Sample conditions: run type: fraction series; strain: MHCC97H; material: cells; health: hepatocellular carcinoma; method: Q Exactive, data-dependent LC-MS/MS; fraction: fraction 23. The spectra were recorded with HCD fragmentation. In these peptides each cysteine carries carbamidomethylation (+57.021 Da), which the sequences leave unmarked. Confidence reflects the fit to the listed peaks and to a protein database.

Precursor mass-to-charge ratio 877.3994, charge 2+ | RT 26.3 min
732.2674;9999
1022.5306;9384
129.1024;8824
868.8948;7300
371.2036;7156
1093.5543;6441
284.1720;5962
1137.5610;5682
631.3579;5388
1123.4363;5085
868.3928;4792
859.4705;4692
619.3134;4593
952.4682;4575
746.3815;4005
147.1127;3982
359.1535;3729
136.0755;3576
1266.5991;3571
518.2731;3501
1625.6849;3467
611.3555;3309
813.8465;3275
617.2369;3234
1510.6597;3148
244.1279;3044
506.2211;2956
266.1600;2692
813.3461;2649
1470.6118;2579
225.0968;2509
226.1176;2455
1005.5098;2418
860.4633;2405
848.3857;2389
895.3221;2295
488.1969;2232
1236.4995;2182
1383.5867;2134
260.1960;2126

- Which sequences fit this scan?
  1. KDDEEN[Deamidated]YLDLFSHK, 99%

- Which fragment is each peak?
  m/z 129.1024: y1-H2O
m/z 136.0755: imm(Y)
m/z 147.1127: y1
m/z 225.0968: SH internal
m/z 226.1176: b2-H2O
m/z 244.1279: b2
m/z 266.1600: y2-H2O
m/z 284.1720: y2
m/z 359.1535: b3
m/z 371.2036: y3
m/z 488.1969: b4
m/z 518.2731: y4
m/z 617.2369: b5
m/z 631.3579: y5
m/z 732.2674: b6
m/z 746.3815: y6
m/z 813.3461: y13++
m/z 813.8465: y13++ M+1
m/z 859.4705: y7
m/z 868.3928: precursor-H2O++
m/z 868.8948: precursor-NH3++
m/z 895.3221: b7
m/z 1005.5098: y8-NH3
m/z 1022.5306: y8
m/z 1123.4363: b9
m/z 1137.5610: y9
m/z 1266.5991: y10
m/z 1383.5867: b11
m/z 1470.6118: b12
m/z 1510.6597: y12
m/z 1625.6849: y13

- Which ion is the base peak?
  Peak m/z 732.2674 -> b6: the first 6 residues (KDDEEN), charge 1+.

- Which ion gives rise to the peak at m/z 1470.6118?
  The m/z 1470.6118 peak is b12, meaning the first 12 residues (KDDEENYLDLFS), charge 1+.

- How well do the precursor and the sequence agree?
  The error is 0.0 ppm, given a calculated m/z of 877.3994.

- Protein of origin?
  KH domain-containing, RNA-binding, signal transduction-associated protein 1 (KHDRBS1, Q07666), residues 139 to 152.